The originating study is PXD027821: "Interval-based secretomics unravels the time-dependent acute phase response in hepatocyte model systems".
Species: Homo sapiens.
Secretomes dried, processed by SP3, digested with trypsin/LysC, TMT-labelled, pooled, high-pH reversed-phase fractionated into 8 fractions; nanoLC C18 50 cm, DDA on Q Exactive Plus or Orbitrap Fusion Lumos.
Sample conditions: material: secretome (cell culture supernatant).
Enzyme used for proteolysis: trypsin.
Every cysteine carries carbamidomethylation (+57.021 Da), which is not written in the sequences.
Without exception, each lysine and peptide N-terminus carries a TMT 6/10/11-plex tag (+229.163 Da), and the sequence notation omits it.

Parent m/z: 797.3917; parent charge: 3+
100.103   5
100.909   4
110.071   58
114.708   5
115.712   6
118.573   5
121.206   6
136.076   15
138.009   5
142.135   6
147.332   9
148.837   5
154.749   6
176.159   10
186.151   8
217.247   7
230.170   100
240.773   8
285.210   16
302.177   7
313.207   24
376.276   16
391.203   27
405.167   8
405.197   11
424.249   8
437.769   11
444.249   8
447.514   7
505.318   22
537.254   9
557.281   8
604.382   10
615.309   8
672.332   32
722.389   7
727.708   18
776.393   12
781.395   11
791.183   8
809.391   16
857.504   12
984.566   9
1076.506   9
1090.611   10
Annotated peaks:
* 376.276 = y1
* 505.318 = y2
* 604.382 = y3
* 437.769 = y5^2
* 1090.611 = y7
* 857.504 = y5-NH3
* 444.249 = b2-CH4SO
* 615.309 = b4-CH4SO
* 672.332 = b5-CH4SO
* 809.391 = b6-CH4SO
* 110.071 = H immonium
* 136.076 = Y immonium
* 230.170 = cleaved tag
Top candidate: M[+15.9949]MNGGHYTYSENRVEK - 0.55 or MM[+15.9949]NGGHYTYSENRVEK - 0.35
Too few site-determining ions to place the modification firmly.
Source protein: Parkinson disease protein 7 (PARK7, Q99497)
Protein positions: 133-148
Precursor neutral mass: 2389.153 Da